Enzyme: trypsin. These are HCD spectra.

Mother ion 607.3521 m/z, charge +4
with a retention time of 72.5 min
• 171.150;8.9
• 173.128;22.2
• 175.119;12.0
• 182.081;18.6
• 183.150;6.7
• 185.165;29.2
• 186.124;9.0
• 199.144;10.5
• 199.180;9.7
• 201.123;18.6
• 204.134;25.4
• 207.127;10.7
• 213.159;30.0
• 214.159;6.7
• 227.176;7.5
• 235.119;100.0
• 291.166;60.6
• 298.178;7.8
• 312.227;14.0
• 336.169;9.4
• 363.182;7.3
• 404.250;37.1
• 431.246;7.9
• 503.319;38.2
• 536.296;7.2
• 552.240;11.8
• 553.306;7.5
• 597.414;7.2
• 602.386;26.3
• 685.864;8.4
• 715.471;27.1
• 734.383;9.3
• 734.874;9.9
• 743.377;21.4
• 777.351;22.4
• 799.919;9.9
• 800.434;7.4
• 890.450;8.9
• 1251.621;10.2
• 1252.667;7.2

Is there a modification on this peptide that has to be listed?
Modifications to report: none.

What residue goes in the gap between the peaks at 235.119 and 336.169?
Gap of 101.050 observed, consistent with residue mass 101.048 for threonine (T).

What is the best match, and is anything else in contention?
PHTIFLPQHIDADLILVVLSGK - confident

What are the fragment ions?
| m/z | ion |
|---|---|
| 171.150 | int VV-CO |
| 173.128 | int LS-CO |
| 185.165 | int LV-CO |
| 186.124 | y2-H2O |
| 199.144 | int VV |
| 199.180 | int LI-CO |
| 201.123 | int LS |
| 204.134 | y2 |
| 213.159 | int LV |
| 227.176 | int LI |
| 235.119 | b2 |
| 291.166 | y3 |
| 312.227 | int LVV |
| 336.169 | b3 |
| 404.250 | y4 |
| 503.319 | y5 |
| 602.386 | y6 |
| 685.864 | b12(2+) |
| 715.471 | y7 |
| 743.377 | b13(2+) |
| 799.919 | b14(2+) |

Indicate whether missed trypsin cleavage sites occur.
None.

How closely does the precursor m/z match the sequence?
m/z (calc) = 607.3506; error = +2.5 ppm.

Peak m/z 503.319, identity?
m/z 503.319 is identified as y5, representing the last 5 residues (VLSGK), charge 1+.

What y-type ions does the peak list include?
y2, y3, y4, y5, y6 and y7.